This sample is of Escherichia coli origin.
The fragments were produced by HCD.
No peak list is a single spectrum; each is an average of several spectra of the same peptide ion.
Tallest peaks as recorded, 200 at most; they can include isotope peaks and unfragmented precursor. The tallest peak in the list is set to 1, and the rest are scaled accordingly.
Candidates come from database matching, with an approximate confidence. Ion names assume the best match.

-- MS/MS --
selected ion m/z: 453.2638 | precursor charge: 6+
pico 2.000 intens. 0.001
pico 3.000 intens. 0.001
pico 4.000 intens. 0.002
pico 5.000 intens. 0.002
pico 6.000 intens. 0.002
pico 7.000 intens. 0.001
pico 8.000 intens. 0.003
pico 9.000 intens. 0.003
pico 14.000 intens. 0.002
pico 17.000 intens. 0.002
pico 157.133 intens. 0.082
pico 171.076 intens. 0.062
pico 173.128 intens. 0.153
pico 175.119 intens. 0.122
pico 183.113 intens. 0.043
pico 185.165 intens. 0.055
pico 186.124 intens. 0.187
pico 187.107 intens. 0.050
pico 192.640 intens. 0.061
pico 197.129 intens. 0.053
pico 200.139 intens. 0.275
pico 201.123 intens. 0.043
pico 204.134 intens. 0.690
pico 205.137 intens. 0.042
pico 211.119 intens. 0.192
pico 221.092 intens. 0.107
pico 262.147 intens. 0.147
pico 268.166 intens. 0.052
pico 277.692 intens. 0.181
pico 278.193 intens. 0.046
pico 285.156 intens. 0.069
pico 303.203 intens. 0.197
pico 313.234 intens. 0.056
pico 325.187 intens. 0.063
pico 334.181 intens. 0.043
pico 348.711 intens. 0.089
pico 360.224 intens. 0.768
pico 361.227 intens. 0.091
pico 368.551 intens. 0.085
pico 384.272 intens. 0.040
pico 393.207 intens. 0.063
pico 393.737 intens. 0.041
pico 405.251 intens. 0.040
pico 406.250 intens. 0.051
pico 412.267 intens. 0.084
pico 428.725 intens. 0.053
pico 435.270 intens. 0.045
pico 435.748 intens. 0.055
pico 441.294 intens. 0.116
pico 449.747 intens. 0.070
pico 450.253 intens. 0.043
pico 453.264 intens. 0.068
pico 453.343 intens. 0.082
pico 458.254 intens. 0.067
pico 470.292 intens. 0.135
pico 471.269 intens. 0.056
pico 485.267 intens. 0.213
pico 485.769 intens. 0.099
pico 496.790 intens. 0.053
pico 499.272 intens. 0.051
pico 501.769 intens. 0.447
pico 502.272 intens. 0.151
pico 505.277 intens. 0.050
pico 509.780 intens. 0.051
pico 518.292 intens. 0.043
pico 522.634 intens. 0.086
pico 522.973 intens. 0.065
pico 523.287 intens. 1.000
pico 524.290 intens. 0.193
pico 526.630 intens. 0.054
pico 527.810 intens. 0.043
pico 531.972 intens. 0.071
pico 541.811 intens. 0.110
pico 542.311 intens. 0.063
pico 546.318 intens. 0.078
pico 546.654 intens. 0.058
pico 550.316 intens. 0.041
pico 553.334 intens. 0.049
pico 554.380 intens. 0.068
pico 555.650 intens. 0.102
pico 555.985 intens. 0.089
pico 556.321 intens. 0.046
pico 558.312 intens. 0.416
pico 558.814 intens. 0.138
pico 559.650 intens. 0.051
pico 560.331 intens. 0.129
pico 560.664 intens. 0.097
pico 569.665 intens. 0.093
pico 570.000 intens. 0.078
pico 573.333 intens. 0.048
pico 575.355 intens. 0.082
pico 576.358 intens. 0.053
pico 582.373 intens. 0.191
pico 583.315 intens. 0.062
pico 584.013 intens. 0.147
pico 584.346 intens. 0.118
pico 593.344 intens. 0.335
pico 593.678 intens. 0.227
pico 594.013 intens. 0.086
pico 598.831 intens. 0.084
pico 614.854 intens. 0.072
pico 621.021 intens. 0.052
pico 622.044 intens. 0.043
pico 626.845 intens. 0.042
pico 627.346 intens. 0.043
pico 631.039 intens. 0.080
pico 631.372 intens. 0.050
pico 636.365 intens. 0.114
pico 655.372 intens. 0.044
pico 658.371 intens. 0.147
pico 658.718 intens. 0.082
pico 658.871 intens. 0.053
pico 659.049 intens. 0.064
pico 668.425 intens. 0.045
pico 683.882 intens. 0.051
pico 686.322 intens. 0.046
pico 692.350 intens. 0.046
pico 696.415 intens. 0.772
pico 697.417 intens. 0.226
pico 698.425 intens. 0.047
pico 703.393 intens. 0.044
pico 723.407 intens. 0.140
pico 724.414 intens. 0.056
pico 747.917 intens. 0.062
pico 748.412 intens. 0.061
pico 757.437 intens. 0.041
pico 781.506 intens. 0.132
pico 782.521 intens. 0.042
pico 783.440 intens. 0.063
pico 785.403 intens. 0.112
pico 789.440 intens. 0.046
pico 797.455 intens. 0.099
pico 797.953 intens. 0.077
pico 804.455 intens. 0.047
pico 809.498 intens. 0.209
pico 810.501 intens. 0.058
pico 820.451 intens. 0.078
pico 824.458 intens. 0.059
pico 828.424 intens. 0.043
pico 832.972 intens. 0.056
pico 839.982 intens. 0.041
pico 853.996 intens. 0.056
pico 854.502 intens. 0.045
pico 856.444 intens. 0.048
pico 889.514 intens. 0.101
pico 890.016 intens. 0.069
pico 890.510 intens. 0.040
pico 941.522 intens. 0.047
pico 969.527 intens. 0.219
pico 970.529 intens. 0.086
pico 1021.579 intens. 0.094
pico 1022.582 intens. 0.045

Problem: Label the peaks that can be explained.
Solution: 204.134: y2, 303.203: y3, 360.224: y4, 523.287: y5, 262.147: y5(2+), 636.365: y6, 723.407: y7, 824.458: y8, 412.267: b4, 582.373: b6, 696.415: b7, 348.711: b7(2+), 809.498: b8, 405.251: b8(2+), 1021.579: b10, 747.917: b14(2+), 797.455: b15(2+), 531.972: b15(3+), 853.996: b16(2+), 569.665: b16(3+), 889.514: b17(2+), 593.344: b17(3+), 631.039: b18(3+), 186.124: y2-H2O, 187.107: y2-NH3, 211.119: b2-NH3, 703.393: b13-H2O(2+), 313.234: a3, 384.272: a4, 554.380: a6, 668.425: a7, 781.506: a8, 453.264: precursor(6+), 173.128: internal SI-CO, 183.113: internal SI-H2O, 201.123: internal SI, 221.092: internal YG, 285.156: internal GIN, 325.187: internal NIP, 334.181: internal IYG, 205.137: y2 iso1, 361.227: y4 iso1, 524.290: y5 iso1, 570.000: b16(3+) iso1, 593.678: b17(3+) iso1, 594.013: b17(3+) iso2, 631.372: b18(3+) iso1, 697.417: b7 iso1, 698.425: b7 iso2, 724.414: y7 iso1, 748.412: b14(2+) iso1, 782.521: a8 iso1, 797.953: b15(2+) iso1, 810.501: b8 iso1, 854.502: b16(2+) iso1, 890.016: b17(2+) iso1, 890.510: b17(2+) iso2, 1022.582: b10 iso1

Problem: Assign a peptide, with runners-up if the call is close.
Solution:
#1 ARIAGINIPDHKHAVIALTSIYGVGK (almost certain)

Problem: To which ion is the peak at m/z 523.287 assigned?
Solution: The peak at m/z 523.287 belongs to y5, i.e. the last 5 residues (YGVGK), charge 1+.

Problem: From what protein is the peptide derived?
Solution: Small ribosomal subunit protein uS13 (rpsM, P0A7S9), residues 2 to 27.